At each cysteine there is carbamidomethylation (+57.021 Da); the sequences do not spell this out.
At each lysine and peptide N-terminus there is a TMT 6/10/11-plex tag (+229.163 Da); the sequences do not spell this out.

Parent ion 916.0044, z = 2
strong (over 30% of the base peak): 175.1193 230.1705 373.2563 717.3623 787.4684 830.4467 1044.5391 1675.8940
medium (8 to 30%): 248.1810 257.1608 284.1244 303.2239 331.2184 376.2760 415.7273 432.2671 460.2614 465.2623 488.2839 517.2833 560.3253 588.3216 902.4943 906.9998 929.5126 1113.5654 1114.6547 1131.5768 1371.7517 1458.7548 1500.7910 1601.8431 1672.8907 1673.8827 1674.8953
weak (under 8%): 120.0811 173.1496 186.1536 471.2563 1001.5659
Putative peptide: TEGAELVDSVLDVVR (0.99)
PTMs: only the fixed ones | Elemental formula: C76[13C]4H136N19[15N]O28 | Monoisotopic mass: 1829.9937 Da | Error: +0.3 ppm | Bonds covered: 12 of 14 | Precursor neutral mass: 1829.994 Da | Termini: one end was not made by the enzyme | Order taken from the database: V10-L11
Assigned peaks: {"y1": 175.1193, "y3": 373.2563, "y4": 488.2839, "y7": 787.4684, "y8": 902.4943, "y9": 1001.5659, "y10": 1114.6547, "y13": 1371.7517, "y14": 1500.7910, "b1": 331.2184, "b2": 460.2614, "b3": 517.2833, "b4": 588.3216, "b5": 717.3623, "b6": 830.4467, "b7": 929.5126, "b8": 1044.5391, "b9": 1131.5768, "b12": 1458.7548, "y2-NH3": 257.1608, "y4-NH3": 471.2563, "b9-H2O": 1113.5654, "a1": 303.2239, "a2": 432.2671, "a4": 560.3253, "p-H2O²⁺": 906.9998, "intact tag": 230.1705}

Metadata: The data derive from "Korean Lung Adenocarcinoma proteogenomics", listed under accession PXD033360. This one is from Homo sapiens. The sample: material: lung tissue; clinical group: never-smoker lung adenocarcinoma without EGFR or ALK alteration; extract: tryptic peptides, high-pH reversed-phase fraction, global proteome; fraction: 7. Digestion: trypsin. The fragmentation method was HCD, and the measurements were made on Q Exactive.